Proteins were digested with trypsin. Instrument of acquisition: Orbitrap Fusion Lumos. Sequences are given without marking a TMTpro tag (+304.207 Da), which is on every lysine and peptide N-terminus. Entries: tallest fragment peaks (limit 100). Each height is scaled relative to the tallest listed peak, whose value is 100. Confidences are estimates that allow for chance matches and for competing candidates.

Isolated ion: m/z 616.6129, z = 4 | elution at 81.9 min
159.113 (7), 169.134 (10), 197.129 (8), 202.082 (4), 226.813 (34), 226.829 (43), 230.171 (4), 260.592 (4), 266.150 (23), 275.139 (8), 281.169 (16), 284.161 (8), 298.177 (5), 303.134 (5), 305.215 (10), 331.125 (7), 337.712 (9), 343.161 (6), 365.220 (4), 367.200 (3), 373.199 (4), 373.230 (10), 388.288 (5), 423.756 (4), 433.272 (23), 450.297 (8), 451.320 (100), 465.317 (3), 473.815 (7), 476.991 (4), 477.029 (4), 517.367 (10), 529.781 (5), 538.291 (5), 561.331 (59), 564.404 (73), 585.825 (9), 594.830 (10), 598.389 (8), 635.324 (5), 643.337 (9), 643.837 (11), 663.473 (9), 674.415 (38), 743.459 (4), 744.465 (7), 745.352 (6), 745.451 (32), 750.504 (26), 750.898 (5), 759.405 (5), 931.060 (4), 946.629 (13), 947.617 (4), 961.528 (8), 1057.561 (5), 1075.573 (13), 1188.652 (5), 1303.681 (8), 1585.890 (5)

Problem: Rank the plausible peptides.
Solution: QQLATDNIDITPVSVIK, 0.99

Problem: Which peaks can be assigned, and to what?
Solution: y1 (451.32), y2 (564.40), y3 (663.47), y4 (750.50), y6 (946.63), y6(2+) (473.82), b1 (433.27), b2 (561.33), b3 (674.42), b4 (745.45), b6 (961.53), b7 (1075.57), b8 (1188.65), b9 (1303.68), b7-H2O (1057.56), int(PV-CO) (169.13), int(PV) (197.13), int(PVS-H2O) (266.15), int(PVS) (284.16), int(TPV) (298.18), int(TDN) (331.13), int(DNI) (343.16), whole tag (305.22)